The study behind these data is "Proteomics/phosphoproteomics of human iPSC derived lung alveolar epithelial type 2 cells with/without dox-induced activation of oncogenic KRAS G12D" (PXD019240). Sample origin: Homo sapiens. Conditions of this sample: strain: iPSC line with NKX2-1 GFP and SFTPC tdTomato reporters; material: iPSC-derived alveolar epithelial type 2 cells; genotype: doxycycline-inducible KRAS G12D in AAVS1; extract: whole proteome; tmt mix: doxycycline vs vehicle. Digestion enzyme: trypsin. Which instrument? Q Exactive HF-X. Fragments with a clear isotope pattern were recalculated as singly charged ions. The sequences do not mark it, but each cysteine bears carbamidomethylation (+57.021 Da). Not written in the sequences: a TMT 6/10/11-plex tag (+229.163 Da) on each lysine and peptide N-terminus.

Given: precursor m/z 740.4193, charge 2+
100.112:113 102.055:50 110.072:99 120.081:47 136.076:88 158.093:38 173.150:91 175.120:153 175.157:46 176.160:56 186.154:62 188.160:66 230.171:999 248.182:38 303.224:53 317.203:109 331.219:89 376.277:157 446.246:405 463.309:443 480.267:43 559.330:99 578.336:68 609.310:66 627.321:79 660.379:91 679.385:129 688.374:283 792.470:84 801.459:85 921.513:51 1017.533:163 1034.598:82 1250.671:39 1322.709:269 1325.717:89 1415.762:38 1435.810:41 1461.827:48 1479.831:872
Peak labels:
  230.171 tag ion
  1479.831 p
  463.309 y2
  446.246 b2
  688.374 b4
  1017.533 b7
  376.277 y1
  679.385 y4
  559.330 b3
  660.379 a4
  331.219 b1
  801.459 b5
  792.470 y5
  1034.598 y7
  578.336 y3
  303.224 a1
  921.513 y6
  102.055 imm. E
Candidates:
#1 TDLEITDSK	99%
Modifications: only the fixed ones; Chemical formula: C58[13C]8H112N12[15N]2O23; Error: +0.4 ppm; Cleavages seen: 8 of 8; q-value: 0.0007; Protein match: Phosphatidylinositol 4-phosphate 3-kinase C2 domain-containing subunit alpha (PIK3C2A, O00443)